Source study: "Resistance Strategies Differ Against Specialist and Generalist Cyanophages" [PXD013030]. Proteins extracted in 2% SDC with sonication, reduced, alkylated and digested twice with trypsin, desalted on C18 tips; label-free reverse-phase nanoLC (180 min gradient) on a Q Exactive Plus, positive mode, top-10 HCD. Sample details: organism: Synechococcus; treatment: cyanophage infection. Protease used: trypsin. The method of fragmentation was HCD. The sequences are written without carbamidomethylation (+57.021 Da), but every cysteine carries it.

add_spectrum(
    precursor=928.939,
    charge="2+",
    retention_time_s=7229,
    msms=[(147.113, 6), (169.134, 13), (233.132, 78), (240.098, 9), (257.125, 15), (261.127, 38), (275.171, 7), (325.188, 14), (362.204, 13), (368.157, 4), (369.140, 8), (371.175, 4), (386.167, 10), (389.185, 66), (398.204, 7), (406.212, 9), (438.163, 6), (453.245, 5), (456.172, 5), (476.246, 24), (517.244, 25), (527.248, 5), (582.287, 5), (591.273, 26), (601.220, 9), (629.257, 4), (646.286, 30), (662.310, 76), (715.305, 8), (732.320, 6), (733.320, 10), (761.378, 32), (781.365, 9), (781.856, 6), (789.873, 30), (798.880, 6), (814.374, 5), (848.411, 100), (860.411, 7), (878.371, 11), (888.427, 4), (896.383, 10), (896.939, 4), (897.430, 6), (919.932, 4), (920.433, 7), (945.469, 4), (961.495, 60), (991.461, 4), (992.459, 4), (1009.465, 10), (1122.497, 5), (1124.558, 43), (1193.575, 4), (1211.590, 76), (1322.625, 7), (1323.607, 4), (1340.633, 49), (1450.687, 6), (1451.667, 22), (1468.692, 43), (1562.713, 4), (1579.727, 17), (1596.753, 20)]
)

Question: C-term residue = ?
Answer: Lysine, symbol K.

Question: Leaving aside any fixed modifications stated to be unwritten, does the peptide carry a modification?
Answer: Yes. What should be reported: oxidation on M1.

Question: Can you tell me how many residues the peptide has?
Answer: Number of residues: 17.

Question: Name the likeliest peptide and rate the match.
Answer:
1. M[Oxidation]IQQESYLSVADNSGAK [0.99]

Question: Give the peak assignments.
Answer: 147.113 is y1, 275.171 is y3, 362.204 is y4, 476.246 is y5, 591.273 is y6, 662.310 is y7, 761.378 is y8, 848.411 is y9, 961.495 is y10, 1124.558 is y11, 1211.590 is y12, 1340.633 is y13, 1468.692 is y14, 1596.753 is y15, 798.880 is y15 2+, 261.127 is b2, 389.185 is b3, 517.244 is b4, 646.286 is b5, 733.320 is b6, 896.383 is b7, 1009.465 is b8, 1193.575 is y12-H2O, 1322.625 is y13-H2O, 1323.607 is y13-NH3, 1450.687 is y14-H2O, 1451.667 is y14-NH3, 1579.727 is y15-NH3, 789.873 is y15-H2O 2+, 325.188 is b3-CH4SO, 371.175 is b3-H2O, 453.245 is b4-CH4SO, 582.287 is b5-CH4SO, 629.257 is b5-NH3, 715.305 is b6-H2O, 878.371 is b7-H2O, 945.469 is b8-CH4SO, 991.461 is b8-H2O, 233.132 is a2, 896.939 is prec-CH4SO 2+, 919.932 is prec-H2O 2+, 920.433 is prec-NH3 2+, 257.125 is internal-QQ, 368.157 is internal-QQE-H2O, 386.167 is internal-QQE, 992.459 is b8-H2O isotope